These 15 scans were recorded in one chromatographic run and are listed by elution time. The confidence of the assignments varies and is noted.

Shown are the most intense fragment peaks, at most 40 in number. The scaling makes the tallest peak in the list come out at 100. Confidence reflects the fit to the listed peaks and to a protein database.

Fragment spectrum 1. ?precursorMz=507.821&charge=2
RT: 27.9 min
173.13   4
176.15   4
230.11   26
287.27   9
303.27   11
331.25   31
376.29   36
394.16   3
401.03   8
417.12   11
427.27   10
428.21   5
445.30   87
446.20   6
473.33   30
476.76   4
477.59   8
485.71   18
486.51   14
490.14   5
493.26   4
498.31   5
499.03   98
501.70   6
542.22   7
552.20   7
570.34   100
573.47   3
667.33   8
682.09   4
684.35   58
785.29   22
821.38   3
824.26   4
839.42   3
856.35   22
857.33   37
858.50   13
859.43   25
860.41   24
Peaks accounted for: nothing assigned
Putative IDs: unknown

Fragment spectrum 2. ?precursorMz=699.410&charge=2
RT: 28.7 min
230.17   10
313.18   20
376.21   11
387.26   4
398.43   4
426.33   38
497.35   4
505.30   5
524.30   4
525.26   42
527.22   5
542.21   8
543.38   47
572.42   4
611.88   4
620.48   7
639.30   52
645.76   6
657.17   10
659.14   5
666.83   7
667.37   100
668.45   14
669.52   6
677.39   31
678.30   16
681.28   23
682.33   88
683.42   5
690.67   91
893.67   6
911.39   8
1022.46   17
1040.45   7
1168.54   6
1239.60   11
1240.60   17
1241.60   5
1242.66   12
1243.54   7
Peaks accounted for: y1+ at 376.21; y2+ at 505.30; y6+ at 911.39; b4+ at 659.14; b7+ at 1022.46; y7-H2O++ at 525.26; precursor-H2O++ at 690.67
Putative IDs:
#1 (+229.16)-TRTAYAEK(+229.16): probable
Formula: C56[13C]8H106N14[15N]2O18; Protein: Glycerol-3-phosphate phosphatase (Pgp, Q8CHP8); Residues: 73-80

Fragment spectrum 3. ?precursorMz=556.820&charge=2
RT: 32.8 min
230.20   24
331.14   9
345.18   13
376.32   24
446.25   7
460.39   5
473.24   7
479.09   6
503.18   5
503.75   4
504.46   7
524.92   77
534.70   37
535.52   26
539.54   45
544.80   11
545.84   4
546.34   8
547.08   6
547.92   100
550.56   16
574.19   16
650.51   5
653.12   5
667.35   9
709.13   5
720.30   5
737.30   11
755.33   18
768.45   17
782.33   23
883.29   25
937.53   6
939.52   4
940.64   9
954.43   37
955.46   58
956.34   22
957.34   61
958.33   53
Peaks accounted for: nothing assigned
Putative IDs: not identified

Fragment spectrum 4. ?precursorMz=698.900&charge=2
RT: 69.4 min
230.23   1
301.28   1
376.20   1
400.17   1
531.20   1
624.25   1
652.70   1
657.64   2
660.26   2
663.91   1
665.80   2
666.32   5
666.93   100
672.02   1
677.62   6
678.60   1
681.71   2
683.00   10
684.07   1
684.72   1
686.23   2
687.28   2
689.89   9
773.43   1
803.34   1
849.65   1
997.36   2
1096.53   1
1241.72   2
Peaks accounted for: y1+ at 376.20; y3+ at 624.25; b4+ at 660.26; precursor-H2O++ at 689.89
Putative IDs:
#1 (+229.16)-AVMEIM(+15.99)TK(+229.16): probable
Formula: C55[13C]8H111N11[15N]2O17S2; Protein: Endophilin-A1 (Sh3gl2, Q62420); Residues: 46-53

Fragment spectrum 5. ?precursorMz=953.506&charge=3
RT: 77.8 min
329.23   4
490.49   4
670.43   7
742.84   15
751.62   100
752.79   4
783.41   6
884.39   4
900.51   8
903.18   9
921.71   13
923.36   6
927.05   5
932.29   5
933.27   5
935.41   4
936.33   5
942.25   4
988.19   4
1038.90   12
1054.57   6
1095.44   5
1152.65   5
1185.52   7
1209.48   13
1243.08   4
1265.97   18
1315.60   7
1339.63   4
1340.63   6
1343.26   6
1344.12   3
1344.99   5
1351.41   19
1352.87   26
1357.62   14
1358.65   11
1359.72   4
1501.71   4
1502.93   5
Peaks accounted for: y6+ at 923.36; y11+ at 1501.71; y11++ at 751.62; y14++ at 903.18; y17++ at 1038.90; y18++ at 1095.44; y20++ at 1209.48; y21++ at 1265.97; b1+ at 329.23; b5+ at 783.41; b6+ at 884.39; b8+ at 1054.57; b11+ at 1357.62; b20++ at 1185.52; b11-H2O+ at 1339.63; b11-NH3+ at 1340.63; y11-NH3++ or y11-H2O++ at 742.84; b11+ iso1 at 1358.65
Putative IDs:
#1 (+229.16)-VINNITAVSSEPPVREGC(+57.02)SENK(+229.16): probable
Formula: C115[13C]8H206N32[15N]2O41S; Protein: G protein-regulated inducer of neurite outgrowth 3 (Gprin3, Q8BWS5); Residues: 218-239

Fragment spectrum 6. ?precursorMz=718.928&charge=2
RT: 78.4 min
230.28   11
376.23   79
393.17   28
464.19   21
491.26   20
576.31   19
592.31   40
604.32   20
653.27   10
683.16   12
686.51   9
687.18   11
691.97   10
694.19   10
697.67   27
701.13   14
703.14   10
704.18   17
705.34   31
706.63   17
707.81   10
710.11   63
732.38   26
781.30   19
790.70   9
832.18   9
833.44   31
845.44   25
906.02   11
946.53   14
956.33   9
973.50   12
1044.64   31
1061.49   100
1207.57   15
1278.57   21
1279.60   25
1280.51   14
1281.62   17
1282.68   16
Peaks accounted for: y1+ at 376.23; y2+ at 491.26; y3+ at 604.32; y4+ at 732.38; y5+ at 845.44; y6+ at 973.50; y7+ at 1044.64; b1+ at 393.17; b2+ at 464.19; b3+ at 592.31; b4+ at 705.34; b5+ at 833.44; b6+ at 946.53; b7+ at 1061.49; precursor-H2O++ at 710.11
Putative IDs:
#1 (+229.16)-YAQIQLDK(+229.16): secure
Formula: C60[13C]8H111N13[15N]2O18; Protein: Beclin-1 (Becn1, O88597); Residues: 254-261

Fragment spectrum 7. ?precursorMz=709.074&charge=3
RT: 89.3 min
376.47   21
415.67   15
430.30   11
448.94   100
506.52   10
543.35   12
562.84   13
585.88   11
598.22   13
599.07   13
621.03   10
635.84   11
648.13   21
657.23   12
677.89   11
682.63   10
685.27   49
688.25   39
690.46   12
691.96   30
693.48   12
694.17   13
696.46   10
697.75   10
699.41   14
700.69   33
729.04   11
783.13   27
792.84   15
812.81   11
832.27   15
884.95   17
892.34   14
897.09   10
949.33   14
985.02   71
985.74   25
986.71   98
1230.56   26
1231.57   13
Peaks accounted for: nothing assigned
Putative IDs: unidentified

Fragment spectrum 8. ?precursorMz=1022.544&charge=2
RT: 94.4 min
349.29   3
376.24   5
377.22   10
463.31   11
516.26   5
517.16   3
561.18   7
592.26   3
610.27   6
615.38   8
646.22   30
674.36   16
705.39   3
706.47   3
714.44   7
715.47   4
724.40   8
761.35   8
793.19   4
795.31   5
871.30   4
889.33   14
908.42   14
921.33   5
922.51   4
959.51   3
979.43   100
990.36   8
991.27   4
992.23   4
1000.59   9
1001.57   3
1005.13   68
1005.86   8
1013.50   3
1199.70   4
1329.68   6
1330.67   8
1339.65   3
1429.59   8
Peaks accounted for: nothing assigned
Putative IDs: no confident match

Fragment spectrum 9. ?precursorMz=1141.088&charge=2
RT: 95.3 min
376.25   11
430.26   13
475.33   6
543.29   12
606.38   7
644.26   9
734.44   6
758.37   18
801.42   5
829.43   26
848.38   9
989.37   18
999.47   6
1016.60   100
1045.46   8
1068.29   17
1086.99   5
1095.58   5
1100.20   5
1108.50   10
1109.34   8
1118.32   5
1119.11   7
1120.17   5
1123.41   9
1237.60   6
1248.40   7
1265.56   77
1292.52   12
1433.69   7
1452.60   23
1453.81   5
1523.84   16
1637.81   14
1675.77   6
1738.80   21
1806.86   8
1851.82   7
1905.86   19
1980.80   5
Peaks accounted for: b8+ at 801.42; y5-NH3+ at 543.29; y22-H2O++ at 1045.46; a20+ at 1851.82
Putative IDs:
#1 (+42.01)-MASDIPGSVALPVAPMAATGQVR: uncertain

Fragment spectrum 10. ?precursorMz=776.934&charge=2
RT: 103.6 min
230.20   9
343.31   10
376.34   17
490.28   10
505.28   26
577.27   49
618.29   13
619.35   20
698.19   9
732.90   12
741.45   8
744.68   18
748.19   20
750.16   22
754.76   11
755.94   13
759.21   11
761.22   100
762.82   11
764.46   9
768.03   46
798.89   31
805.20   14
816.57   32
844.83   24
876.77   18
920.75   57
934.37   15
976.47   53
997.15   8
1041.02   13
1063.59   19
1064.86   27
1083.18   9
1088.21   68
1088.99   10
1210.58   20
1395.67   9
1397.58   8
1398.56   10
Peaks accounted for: y1+ at 376.34; y3+ at 577.27; y5+ at 805.20; y6+ at 934.37; y8+ at 1210.58; b1+ at 343.31; b3+ at 619.35; b4+ at 748.19; b6+ at 976.47; y2+ or b2+ at 490.28; y7+ or b7+ at 1063.59; precursor-H2O++ at 768.03
Putative IDs:
#1 (+229.16)-LFEELDSNK(+229.16): secure
Formula: C64[13C]8H115N13[15N]2O22; Protein: Mitochondrial adenyl nucleotide antiporter SLC25A23 (Slc25a23, Q6GQS1); Residues: 17-25

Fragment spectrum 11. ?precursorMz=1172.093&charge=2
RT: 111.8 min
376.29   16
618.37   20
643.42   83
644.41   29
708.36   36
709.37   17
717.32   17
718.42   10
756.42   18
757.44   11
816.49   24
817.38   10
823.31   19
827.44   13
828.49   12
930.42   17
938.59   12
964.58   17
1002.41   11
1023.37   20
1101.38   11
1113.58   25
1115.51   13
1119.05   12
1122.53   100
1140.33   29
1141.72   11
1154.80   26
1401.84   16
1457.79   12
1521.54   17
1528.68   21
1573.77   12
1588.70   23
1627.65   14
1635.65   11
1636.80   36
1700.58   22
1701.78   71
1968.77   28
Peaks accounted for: y1+ at 376.29; y5+ at 708.36; y6+ at 823.31; y7+ at 938.59; y8+ at 1101.38; b3+ at 618.37; b4+ at 717.32; b5+ at 816.49; b12+ at 1635.65; y5+ iso1 at 709.37; b4+ iso1 at 718.42; b5+ iso1 at 817.38
Putative IDs:
#1 (+229.16)-MQEVVANLQYDDGSGMK(+229.16): probable
Formula: C94[13C]8H165N23[15N]2O33S2; Protein: DNA damage-binding protein 1 (Ddb1, Q3U1J4); Residues: 1105-1121

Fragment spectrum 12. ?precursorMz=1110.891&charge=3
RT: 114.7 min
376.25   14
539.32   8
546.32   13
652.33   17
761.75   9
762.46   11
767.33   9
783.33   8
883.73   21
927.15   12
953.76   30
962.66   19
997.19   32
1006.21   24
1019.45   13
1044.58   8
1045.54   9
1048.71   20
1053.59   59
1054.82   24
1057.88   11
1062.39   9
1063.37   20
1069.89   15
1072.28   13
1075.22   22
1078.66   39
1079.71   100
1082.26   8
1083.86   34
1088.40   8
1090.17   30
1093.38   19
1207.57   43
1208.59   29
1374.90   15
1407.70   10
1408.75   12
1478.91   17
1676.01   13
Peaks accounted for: nothing assigned
Putative IDs: no confident match

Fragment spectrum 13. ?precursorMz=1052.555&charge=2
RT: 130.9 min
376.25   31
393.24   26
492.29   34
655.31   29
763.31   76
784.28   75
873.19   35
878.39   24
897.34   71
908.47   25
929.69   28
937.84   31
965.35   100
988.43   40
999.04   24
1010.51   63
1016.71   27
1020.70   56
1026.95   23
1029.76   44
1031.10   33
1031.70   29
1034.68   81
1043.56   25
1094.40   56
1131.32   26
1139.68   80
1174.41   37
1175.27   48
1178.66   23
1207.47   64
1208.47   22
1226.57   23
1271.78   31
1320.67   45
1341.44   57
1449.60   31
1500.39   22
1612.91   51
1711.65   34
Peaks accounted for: y1+ at 376.25; y4+ at 763.31; y5+ at 878.39; y6+ at 965.35; y7+ at 1094.40; y8+ at 1207.47; y9+ at 1320.67; y10+ at 1449.60; y11+ at 1612.91; y12+ at 1711.65; b1+ at 393.24; b2+ at 492.29; b3+ at 655.31; b4+ at 784.28; b5+ at 897.34; b6+ at 1010.51; b7+ at 1139.68; b8+ at 1226.57; b9+ at 1341.44; precursor-H2O++ at 1043.56
Putative IDs:
#1 (+229.16)-YVYELLESDC(+57.02)NLK(+229.16): secure
Formula: C89[13C]8H152N18[15N]2O29S

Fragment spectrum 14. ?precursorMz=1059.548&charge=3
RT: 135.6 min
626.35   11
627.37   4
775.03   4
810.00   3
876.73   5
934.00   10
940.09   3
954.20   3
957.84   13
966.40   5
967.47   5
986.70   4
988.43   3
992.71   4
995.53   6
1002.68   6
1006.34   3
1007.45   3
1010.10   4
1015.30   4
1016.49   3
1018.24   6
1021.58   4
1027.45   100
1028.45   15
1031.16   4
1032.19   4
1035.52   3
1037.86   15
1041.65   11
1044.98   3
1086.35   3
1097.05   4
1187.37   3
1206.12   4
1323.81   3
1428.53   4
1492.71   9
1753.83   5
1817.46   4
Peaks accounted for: nothing assigned
Putative IDs: no reliable match

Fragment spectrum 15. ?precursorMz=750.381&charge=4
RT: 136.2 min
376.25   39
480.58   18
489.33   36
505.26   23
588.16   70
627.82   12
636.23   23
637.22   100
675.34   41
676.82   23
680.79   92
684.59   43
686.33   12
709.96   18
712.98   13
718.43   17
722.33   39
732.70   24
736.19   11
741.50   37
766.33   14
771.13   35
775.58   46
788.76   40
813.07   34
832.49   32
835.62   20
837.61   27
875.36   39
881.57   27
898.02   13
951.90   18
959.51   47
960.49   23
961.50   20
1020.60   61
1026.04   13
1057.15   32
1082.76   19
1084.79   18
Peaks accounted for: y1+ at 376.25; y2+ at 489.33; y3+ at 675.34; y4+ at 835.62; y12++ at 898.02; y15++ at 1084.79; b4+ at 718.43; b15++ at 1026.04; b15+++ at 684.59; b16++ at 1082.76; b16+++ at 722.33; b18+++ at 837.61; b19+++ at 875.36; b17+++ or y10-H2O++ at 775.58
Putative IDs:
#1 (+229.16)-VFNQLEDELNSHEHELC(+57.02)WLK(+229.16): secure
Formula: C128[13C]8H206N32[15N]2O40S; Protein: Nesprin-1 (Syne1, Q6ZWR6); Residues: 2018-2037

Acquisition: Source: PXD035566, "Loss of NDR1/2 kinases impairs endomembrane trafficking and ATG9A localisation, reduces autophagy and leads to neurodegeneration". This one is from Mus musculus. The study asks how loss of the kinases NDR1 and NDR2 in neurons affects brain proteostasis, endocytosis and autophagy. Hippocampi from five neuron-specific Ndr1/2 double knockout mice and five control littermates at postnatal day 20 were TMT 10-plex labelled and analysed for total proteome and phosphoproteome. Only two runs are deposited: one high-pH fraction of the total proteome acquired with two fragmentation methods. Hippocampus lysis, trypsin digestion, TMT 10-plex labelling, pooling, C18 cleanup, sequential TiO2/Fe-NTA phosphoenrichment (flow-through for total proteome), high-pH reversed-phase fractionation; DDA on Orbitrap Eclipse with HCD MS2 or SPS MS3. Peptides were produced with trypsin as the protease. Mass spectrometer Orbitrap Eclipse, fragmentation CID. Fragment m/z values are accurate only to about 0.5.